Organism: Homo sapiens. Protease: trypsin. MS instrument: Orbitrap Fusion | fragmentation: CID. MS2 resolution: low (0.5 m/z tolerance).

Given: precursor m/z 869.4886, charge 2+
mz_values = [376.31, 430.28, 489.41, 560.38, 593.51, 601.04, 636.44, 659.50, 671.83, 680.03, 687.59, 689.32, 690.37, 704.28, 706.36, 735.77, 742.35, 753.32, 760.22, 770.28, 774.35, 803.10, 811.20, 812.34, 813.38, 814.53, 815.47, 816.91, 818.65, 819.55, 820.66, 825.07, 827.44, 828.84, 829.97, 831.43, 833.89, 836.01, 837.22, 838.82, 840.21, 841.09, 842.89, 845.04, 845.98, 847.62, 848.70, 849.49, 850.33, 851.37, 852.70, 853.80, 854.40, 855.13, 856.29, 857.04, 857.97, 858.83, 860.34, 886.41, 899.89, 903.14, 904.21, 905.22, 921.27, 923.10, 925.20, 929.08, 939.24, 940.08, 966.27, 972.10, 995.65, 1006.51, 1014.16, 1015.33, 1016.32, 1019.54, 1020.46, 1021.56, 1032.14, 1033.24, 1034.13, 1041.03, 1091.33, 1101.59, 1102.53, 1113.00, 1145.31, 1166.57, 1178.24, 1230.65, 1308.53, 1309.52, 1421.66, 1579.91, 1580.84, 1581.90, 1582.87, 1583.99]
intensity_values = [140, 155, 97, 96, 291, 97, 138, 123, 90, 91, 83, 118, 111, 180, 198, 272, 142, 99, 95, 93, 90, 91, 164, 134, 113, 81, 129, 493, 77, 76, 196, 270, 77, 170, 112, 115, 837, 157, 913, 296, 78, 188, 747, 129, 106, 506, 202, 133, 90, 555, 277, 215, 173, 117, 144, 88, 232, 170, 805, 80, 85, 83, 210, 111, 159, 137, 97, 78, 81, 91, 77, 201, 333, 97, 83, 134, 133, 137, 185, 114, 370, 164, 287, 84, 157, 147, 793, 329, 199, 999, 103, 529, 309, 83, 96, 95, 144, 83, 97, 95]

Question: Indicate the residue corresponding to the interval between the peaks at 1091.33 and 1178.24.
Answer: The gap is 86.91, which matches serine (S), residue mass 87.03.

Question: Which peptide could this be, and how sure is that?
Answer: [+229.1629]-SIYIQSIGSLGNTR
Match confidence: 0.99

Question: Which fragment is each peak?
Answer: 704.28 [y7], 706.36 [b4], 860.34 [precursor-H2O^2+], 886.41 [y9-H2O], 903.14 [b6-H2O], 904.21 [y9 or b6-NH3], 921.27 [b6], 1015.33 [y10-NH3], 1032.14 [y10], 1033.24 [y10 13C], 1091.33 [b8], 1145.31 [y11], 1178.24 [b9], 1308.53 [y12], 1309.52 [y12 13C], 1421.66 [y13]

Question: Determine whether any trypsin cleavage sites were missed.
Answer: No missed cleavages.

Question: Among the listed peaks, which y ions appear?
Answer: y7, y10, y11, y12 and y13.

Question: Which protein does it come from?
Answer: Archaemetzincin-2 (AMZ2, Q86W34), residues 88 to 101.